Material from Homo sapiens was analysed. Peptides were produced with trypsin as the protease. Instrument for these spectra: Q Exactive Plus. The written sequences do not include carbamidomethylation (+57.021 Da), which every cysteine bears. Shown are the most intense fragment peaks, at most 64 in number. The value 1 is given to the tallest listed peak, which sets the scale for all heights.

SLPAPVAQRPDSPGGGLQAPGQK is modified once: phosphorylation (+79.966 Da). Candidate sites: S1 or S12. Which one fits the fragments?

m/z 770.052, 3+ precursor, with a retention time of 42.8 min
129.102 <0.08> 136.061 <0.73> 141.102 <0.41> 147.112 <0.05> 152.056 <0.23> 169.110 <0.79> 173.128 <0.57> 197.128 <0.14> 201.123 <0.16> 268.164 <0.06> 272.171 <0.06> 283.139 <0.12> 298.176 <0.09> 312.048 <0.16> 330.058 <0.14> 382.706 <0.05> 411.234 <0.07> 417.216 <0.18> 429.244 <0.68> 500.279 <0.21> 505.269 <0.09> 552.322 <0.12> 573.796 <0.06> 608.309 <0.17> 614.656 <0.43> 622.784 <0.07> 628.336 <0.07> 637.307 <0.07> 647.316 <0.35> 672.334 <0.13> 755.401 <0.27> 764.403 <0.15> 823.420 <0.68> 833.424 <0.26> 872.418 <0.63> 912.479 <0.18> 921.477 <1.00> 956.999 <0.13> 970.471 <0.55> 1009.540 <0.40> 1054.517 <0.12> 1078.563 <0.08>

It is S12, and not S1, that fits b2+ at 201.123, y17++ at 872.418 and y19++ at 970.471. The peptide is SLPAPVAQRPDS[+79.9663]PGGGLQAPGQK; the site is S12.

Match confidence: secure, 99%
Annotated peaks: 147.112 (y1+), 429.244 (y4+), 500.279 (y5+), 628.336 (y6+), 912.479 (y10+), 1009.540 (y11+), 505.269 (y11++), 872.418 (y17++), 970.471 (y19++), 1054.517 (y21++), 201.123 (b2+), 298.176 (b3+), 129.102 (y1-H2O+), 411.234 (y4-H2O+), 1078.563 (y12-H3PO4+), 823.420 (y17-H3PO4++), 921.477 (y19-H3PO4++), 956.999 (y20-H3PO4++), 173.128 (a2+), 197.128 (int PV), 268.164 (int APV), 283.139 (int PGQ), 552.322 (int PVAQR)